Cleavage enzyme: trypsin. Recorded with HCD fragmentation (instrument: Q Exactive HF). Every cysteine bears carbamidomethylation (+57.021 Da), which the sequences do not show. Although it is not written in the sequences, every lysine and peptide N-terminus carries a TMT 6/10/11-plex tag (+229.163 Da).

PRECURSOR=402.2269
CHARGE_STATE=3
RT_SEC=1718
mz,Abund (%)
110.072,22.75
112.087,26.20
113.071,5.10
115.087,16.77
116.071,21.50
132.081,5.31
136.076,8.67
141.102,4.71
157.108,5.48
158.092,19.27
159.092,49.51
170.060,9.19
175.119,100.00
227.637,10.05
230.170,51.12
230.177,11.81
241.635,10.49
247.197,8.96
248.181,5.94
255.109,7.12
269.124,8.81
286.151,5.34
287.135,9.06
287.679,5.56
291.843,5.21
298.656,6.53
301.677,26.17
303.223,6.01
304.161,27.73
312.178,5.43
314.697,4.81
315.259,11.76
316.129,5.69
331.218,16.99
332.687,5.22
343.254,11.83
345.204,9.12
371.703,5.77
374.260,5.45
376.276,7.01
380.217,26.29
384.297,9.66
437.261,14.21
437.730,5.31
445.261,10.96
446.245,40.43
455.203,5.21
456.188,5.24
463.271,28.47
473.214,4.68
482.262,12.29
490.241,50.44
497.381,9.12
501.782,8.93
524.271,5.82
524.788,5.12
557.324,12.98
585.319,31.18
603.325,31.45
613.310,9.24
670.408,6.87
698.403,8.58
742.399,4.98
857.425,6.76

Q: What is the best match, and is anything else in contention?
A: TDRLWER (99%)

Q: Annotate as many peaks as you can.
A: 112.087 -> imm. R-NH3, 157.108 -> y1-H2O, 158.092 -> y1-NH3, 159.092 -> imm. W, 175.119 -> y1, 230.170 -> intact tag, 286.151 -> y2-H2O, 287.135 -> y2-NH3, 301.677 -> b3++, 303.223 -> a1, 304.161 -> y2, 316.129 -> int WE, 331.218 -> b1, 371.703 -> y5-NH3++, 380.217 -> y5++, 437.730 -> y6++, 446.245 -> b2, 473.214 -> y3-NH3, 490.241 -> y3, 585.319 -> b3-NH3, 603.325 -> y4, 698.403 -> b4-NH3, 742.399 -> y5-NH3, 857.425 -> y6-NH3

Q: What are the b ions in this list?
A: b1, b2 and b3.

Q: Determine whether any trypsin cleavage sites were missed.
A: No cut occurred after R3, so the count is 1.

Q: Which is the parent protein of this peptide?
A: ATP-dependent RNA helicase DDX1 (DDX1, Q92499), residues 452 to 458.